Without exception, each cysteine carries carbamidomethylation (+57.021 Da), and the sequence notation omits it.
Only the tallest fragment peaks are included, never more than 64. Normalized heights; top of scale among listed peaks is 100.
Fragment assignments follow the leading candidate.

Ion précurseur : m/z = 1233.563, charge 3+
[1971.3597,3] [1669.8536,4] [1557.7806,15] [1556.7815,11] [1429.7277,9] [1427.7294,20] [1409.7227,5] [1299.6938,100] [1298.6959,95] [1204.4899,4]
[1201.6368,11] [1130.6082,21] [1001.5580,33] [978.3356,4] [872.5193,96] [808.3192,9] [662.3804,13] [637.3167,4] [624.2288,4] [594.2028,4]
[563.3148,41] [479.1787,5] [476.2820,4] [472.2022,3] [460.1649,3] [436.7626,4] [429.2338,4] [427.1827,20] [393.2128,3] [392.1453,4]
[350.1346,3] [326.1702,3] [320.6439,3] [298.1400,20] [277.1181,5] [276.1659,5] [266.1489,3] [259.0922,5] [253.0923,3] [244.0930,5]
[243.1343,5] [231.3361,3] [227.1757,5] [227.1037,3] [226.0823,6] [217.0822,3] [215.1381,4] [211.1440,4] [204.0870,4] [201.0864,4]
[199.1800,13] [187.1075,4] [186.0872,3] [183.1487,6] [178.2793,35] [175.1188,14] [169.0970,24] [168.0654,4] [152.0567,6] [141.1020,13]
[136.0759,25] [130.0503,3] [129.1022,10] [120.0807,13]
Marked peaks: imm F at 120.0807, imm Y at 136.0759, internal-PA-CO at 141.1020, internal-PA at 169.0970, y1 at 175.1188, internal-PL-CO at 183.1487, internal-GGA at 186.0872, internal-VS at 187.1075, a2 at 199.1800, internal-AE at 201.0864, internal-PL at 211.1440, internal-IT at 215.1381, internal-DT at 217.0822, internal-NE-H2O at 226.0823, internal-EP at 227.1037, b2 at 227.1757, internal-EL at 243.1343, internal-NE at 244.0930, internal-EE at 259.0922, y2 at 276.1659, internal-FE at 277.1181, internal-EPA at 298.1400, internal-SDF at 350.1346, internal-DFE at 392.1453, internal-EEPA at 427.1827, b4 at 429.2338, y8++ at 436.7626, internal-TDNE at 460.1649, internal-DNEL at 472.2022, y4 at 476.2820, internal-SDFE at 479.1787, y5 at 563.3148, internal-PAEEPL at 637.3167, y6 at 662.3804, y8 at 872.5193, y9 at 1001.5580, y10 at 1130.6082, y11 at 1201.6368, b11-H2O at 1204.4899, y12 at 1298.6959, y12 M+1 at 1299.6938, y13-H2O at 1409.7227, y13 at 1427.7294, y14 at 1556.7815, y14 M+1 at 1557.7806, y15 at 1669.8536
Best candidate: LISDFEDTDGEGGAYTDNELEEPAEEPLVSSITR
How sure: 90%
PTMs: none; Chemical formula: C157H240N38O65; Calculated monoisotopic mass: 3697.6643 Da; Intensity explained: 86%; Bonds covered: 15 of 33; Measured neutral mass: 3697.667 Da; Order not shown by the fragments: S3-D4, F5-E19, P27-L28, S31-I32

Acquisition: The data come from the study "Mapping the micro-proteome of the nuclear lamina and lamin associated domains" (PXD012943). The sample derives from Mus musculus. The peptides result from digestion with trypsin. Measured on LTQ Orbitrap (HCD).